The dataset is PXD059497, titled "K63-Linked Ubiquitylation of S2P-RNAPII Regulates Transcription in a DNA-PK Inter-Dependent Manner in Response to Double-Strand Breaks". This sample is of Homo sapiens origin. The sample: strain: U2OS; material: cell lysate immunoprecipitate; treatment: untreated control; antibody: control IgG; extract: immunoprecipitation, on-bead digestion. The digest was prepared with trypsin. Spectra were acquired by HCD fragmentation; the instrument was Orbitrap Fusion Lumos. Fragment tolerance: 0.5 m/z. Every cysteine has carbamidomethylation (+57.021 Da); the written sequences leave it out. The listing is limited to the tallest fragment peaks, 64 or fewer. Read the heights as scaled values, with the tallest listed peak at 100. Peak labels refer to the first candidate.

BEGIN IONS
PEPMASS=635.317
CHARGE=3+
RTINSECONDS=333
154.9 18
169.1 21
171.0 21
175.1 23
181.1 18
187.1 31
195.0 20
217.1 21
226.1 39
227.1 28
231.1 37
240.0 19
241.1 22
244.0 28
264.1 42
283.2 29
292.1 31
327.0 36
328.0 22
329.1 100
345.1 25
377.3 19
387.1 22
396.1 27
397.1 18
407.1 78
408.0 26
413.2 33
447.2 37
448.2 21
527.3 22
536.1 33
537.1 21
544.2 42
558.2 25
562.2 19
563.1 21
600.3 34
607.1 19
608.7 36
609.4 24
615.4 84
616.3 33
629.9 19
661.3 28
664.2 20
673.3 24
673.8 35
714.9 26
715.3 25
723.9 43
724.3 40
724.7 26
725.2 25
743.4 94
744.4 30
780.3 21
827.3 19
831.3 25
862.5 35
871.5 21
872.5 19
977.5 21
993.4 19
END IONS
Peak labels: {"y1 +R": 175.1, "y3 +PG": 329.1, "y5 +TK": 558.2, "y6 +G": 615.4, "y7 +Q": 743.4, "y8 +K": 871.5, "y10^2 +SE": 544.2, "y11^2 +E": 608.7, "y12^2 +E": 673.3, "y13^2 +T": 723.9, "y14^2 +I": 780.3, "y15^2 +T": 831.3, "b2 +QD": 244.0, "b3 +T": 345.1, "b2-18": 226.1, "y6 13C": 616.3, "y7 13C": 744.4}
Best hit: QDTITEESEKQGTKPGR [0.99]
PTMs: none; Elemental formula: C77H130N24O32; Explained intensity: 36%; Bond coverage: 12 of 16; Protein match: Pre-mRNA cleavage complex 2 protein Pcf11 (PCF11, O94913); Location: 457-473; Protein's organism: Homo sapiens; Order not fixed by the main ion series: Q1-D2, S8-E9, T13-K14, P15-G16